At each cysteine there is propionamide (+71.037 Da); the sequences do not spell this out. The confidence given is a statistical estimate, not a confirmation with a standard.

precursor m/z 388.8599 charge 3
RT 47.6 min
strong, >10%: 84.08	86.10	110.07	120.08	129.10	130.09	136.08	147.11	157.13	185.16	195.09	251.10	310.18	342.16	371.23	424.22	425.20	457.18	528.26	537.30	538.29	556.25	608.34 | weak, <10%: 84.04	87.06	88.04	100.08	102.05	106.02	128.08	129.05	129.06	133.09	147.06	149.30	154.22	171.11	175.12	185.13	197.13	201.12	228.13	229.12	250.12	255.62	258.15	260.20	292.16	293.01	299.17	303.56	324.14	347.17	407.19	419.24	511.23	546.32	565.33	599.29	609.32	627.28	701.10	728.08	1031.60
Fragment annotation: y_1 +K at 147.11, y_2 +Y at 310.18, y_3 +N[Deamidated] at 425.20, y_4 +L at 538.29, y_5 +A at 609.32, b_2 +HG at 195.09, b_3 +F at 342.16, b_4 +D at 457.18, b_5 +V at 556.25, b_6 +A at 627.28, y_1-H2O at 129.10, y_1-NH3 at 130.09, y_2-H2O at 292.16, y_3-H2O at 407.19, b_3-H2O at 324.14, internal AL-CO at 157.13, internal VA at 171.11, internal AL at 185.13, internal LN[Deamidated]-CO at 201.12, internal LN[Deamidated] at 229.12, immonium K-NH3 at 84.08, immonium L/I at 86.10, immonium D at 88.04, immonium H at 110.07, immonium F at 120.08, immonium Y at 136.08
Peptide call: HGFDVALN[Deamidated]YK, probability 98%
Calculated monoisotopic mass: 1163.5611 Da
Error: -2.8 ppm
Share of listed intensity explained: 73%
Bonds covered: 8 of 9
Source protein: Prostaglandin reductase 1 (PTGR1, Q3SZJ4)
Protein positions: 185-194
Species: Bos taurus
Neutral mass: 1163.558 Da

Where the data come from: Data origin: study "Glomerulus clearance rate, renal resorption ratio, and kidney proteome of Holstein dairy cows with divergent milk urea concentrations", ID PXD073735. Material from Bos taurus was analysed. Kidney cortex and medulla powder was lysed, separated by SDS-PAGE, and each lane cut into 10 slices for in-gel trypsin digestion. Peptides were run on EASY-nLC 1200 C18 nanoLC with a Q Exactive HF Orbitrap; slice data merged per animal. Experimental condition: strain: German Holstein; material: kidney cortex and medulla; medium: total mixed ration, 15% crude protein. Protease for the digest: trypsin. The mass spectrometer was Q Exactive HF.